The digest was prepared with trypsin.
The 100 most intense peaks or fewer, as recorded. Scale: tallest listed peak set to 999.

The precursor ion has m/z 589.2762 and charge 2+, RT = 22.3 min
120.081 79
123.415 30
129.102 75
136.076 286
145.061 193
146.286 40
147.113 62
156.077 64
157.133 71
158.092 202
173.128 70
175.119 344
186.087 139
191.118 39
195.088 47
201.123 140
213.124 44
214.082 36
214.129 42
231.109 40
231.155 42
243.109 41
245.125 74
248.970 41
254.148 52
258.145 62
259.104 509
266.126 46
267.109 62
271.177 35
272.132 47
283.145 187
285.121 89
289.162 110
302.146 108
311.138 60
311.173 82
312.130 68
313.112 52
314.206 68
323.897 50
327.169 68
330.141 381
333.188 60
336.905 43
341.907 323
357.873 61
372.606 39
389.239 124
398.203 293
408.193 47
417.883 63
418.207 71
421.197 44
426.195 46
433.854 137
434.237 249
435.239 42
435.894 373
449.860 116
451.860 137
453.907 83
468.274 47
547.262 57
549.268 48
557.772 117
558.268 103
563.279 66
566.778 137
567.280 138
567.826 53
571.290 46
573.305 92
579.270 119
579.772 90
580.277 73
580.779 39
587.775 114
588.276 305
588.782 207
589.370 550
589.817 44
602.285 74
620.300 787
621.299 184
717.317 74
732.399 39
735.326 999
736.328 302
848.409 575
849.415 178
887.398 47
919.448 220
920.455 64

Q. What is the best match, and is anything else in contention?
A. SGNALDGETASR, very strong

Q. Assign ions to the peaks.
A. 735.326: y7, 620.300: y6, 848.409: y8, 259.104: b3, 330.141: b4, 175.119: y1, 736.328: y7 iso1, 434.237: y4, 919.448: y9, 158.092: y1-NH3, 145.061: b2, 621.299: y6 iso1, 849.415: y8 iso1, 186.087: int. NA, 302.146: a4, 717.317: y7-H2O, 245.125: y2-NH3, 602.285: y6-H2O, 312.130: b4-H2O, 563.279: y5, 920.455: y9 iso1, 333.188: y3, 313.112: b4-NH3, 426.195: b5-NH3, 435.239: y4 iso1, 243.109: int. GNA, 231.109: a3

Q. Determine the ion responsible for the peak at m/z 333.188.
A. m/z 333.188 = y3; the last 3 residues (ASR), charge 1+.